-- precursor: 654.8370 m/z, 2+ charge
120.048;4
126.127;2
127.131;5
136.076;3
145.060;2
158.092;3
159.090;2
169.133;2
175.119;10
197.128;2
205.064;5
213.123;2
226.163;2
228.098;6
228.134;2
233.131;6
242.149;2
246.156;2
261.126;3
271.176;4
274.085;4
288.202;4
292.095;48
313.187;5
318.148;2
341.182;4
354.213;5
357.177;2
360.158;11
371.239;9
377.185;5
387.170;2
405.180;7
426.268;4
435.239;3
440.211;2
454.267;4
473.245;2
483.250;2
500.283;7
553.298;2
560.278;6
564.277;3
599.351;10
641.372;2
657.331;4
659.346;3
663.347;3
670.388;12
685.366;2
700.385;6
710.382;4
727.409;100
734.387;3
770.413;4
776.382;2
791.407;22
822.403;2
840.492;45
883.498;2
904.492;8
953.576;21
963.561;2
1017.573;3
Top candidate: SGM(+15.99)LLGAVEM(+15.99)LR - very high, 99%
Monoisotopic mass: 1307.6577 Da
Precursor error: +1.3 ppm
Bond coverage: 10 of 11
Neutral mass: 1307.659 Da
Residues whose order the peaks leave open: S1-G2
Peak assignments: b2 145.060, y1-17 158.092, y1 175.119, b3-64 228.098, int(GAV) 228.134, int(LGA) 242.149, y2-17 271.176, b3-18 274.085, y2 288.202, b3 292.095, int(GM(+15.99)L) 318.148, b4-64 341.182, int(GAVE) 357.177, y3-64 371.239, a4 377.185, b4-18 387.170, b4 405.180, y3 435.239, b5-64 454.267, y9-18^2+ 500.283, y4 564.277, y5-64 599.351, y5 663.347, y6-64 670.388, y7-64 727.409, y6 734.387, y7 791.407, y8-64 840.492, y8 904.492, y9-64 953.576, y9 1017.573

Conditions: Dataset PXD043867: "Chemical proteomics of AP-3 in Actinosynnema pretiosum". The sample under study is from Actinosynnema pretiosum. Experimental condition: strain: ATCC 31280; material: mycelium cell lysate; genotype: wild type; extract: photoaffinity probe pull-down, streptavidin enrichment; tmt mix: dead-YNE control probe (126) and QG-YNE AP-3 probe (127). The digesting enzyme was trypsin. Tandem mass spectra were obtained on Orbitrap Fusion Lumos by means of HCD fragmentation.